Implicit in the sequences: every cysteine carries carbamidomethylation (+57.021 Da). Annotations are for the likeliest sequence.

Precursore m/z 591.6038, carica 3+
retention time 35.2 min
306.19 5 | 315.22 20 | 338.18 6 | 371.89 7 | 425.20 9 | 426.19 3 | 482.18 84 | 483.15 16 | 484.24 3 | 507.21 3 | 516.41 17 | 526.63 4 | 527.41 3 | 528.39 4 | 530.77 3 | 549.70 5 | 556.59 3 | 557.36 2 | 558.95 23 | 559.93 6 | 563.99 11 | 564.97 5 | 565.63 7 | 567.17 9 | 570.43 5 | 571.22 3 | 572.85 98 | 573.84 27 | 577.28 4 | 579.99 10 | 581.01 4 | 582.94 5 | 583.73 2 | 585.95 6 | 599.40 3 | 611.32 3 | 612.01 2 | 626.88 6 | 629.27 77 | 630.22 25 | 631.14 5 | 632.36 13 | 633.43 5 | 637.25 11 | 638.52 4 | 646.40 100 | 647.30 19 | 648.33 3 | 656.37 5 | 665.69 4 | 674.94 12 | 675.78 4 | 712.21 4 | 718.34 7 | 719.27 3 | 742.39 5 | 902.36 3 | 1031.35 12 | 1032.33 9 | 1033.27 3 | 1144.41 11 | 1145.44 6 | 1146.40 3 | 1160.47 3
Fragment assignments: y2 at 338.18 | y3 at 425.20 | y4 at 482.18 | y5 at 629.27 | y5(2+) at 315.22 | y6 at 742.39 | b5 at 656.37 | b7 at 902.36 | b8 at 1031.35 | b8(2+) at 516.41 | b9 at 1144.41 | b9(2+) at 572.85 | b10(2+) at 646.40 | b11(2+) at 674.94 | b12(2+) at 718.34 | y5-18 at 611.32 | b9-18(2+) at 563.99 | b10-18(2+) at 637.25 | y3 isotope at 426.19 | y4 isotope at 483.15 | y5 isotope at 630.22 | b8 isotope at 1032.33 | b9 isotope at 1145.44
Best match: EHLFEMDEIFGSYR, firm
Molecular formula: C80H113N19O25S; Share of listed intensity explained: 69%; Cleavages seen: 7 of 13; Protein match: 3-dehydroquinate synthase (aroB, A0AAC9QQY9); Protein positions: 24-37; Organism: Eubacterium limosum; Measured neutral mass: 1771.790 Da

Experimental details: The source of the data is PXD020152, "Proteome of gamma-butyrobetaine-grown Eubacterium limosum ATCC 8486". Species sampled: Eubacterium limosum. The sample: strain: ATCC 8486; genome: CP019962.1; material: cells; treatment: gamma-butyrobetaine as growth substrate; dose: 50 mM; medium: defined anaerobic low salt medium. Enzymatic digestion was performed using trypsin. Spectra were acquired on Orbitrap Fusion. Low-resolution MS/MS; allow 0.5 m/z on fragment masses.